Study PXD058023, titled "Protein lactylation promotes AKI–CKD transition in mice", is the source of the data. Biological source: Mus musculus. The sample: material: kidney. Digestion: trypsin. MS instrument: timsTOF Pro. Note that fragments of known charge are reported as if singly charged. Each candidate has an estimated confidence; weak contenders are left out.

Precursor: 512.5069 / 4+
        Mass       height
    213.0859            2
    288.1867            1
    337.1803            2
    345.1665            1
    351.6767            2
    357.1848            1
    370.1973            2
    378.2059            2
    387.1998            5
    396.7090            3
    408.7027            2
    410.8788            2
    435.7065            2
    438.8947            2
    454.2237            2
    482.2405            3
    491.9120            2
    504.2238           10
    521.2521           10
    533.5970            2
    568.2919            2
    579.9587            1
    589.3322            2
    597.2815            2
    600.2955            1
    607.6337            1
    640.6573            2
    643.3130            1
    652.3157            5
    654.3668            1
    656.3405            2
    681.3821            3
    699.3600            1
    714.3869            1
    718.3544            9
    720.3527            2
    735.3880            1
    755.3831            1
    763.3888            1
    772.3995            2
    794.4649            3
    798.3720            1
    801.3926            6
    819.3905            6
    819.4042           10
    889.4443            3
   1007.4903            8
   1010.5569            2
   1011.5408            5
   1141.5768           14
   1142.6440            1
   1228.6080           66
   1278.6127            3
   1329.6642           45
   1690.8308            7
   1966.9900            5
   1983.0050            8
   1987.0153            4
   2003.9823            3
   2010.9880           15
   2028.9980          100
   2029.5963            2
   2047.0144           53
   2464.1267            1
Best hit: RAEM(+15.99)K(+86.04)TSMESLIHHFK (fairly confident, 90%)
Modifications: oxidation on M4 and hydroxyisobutyrylation on K5
Chemical formula: C88H143N25O27S2
Monoisotopic mass: 2046.0027 Da
Matched intensity: 50%
Bonds covered: 9 of 15
From protein: NADH dehydrogenase [ubiquinone] iron-sulfur protein 2, mitochondrial (Ndufs2, Q91WD5)
Position in protein: 368-383
Organism: Mus musculus
Precursor neutral mass: 2045.998 Da
Residues the ladder does not order: R1-E3, E9-S10, H13-K16
Ions assigned:
* 357.1848 = b3
* 504.2238 = b4
* 568.2919 = y4
* 656.3405 = y11-H2O^2+
* 681.3821 = y5
* 718.3544 = b5
* 763.3888 = y12-H2O^2+
* 772.3995 = y12^2+
* 794.4649 = y6
* 801.3926 = b6-H2O
* 819.4042 = b6
* 1010.5569 = y8
* 1141.5768 = y9
* 1228.6080 = y10
* 1329.6642 = y11
* 1690.8308 = y13
* 2047.0144 = parent